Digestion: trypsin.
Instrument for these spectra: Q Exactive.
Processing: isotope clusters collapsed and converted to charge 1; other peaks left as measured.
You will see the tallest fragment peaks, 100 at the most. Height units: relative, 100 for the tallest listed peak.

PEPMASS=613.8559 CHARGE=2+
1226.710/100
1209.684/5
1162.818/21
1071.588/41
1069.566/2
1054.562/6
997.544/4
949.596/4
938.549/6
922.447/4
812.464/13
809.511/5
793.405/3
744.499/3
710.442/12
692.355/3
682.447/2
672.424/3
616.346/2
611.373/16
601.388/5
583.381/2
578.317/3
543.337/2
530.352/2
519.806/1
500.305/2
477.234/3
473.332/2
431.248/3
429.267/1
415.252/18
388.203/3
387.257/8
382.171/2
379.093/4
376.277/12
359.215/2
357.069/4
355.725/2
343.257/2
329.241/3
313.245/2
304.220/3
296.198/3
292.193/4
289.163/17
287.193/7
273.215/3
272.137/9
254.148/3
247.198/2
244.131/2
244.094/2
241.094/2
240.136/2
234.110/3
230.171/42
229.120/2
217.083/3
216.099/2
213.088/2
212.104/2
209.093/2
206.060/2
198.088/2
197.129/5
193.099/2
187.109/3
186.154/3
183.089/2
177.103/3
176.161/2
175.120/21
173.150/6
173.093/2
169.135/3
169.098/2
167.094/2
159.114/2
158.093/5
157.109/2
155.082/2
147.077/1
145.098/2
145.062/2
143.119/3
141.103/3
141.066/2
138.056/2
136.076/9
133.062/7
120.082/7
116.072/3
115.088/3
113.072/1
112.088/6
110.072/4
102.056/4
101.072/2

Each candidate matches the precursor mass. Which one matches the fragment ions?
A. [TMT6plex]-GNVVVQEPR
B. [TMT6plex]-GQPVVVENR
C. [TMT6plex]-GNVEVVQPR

[TMT6plex]-GQPVVVENR, option B. b and y ions matched: 3 for A, 10 for B and 3 for C.

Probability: 99%
Identified fragments: Q immonium at 101.072; E immonium at 102.056; R-NH3 immonium at 112.088; y1-H2O at 157.109; y1-NH3 at 158.093; y1 at 175.120; cleaved tag at 230.171; y2-NH3 at 272.137; b1 at 287.193; y2 at 289.163; int. PVV at 296.198; a2 at 387.257; b2 at 415.252; a4 at 583.381; b4 at 611.373; y5 at 616.346; a5 at 682.447; b5 at 710.442; b6 at 809.511; y7 at 812.464; b7 at 938.549; parent at 1226.710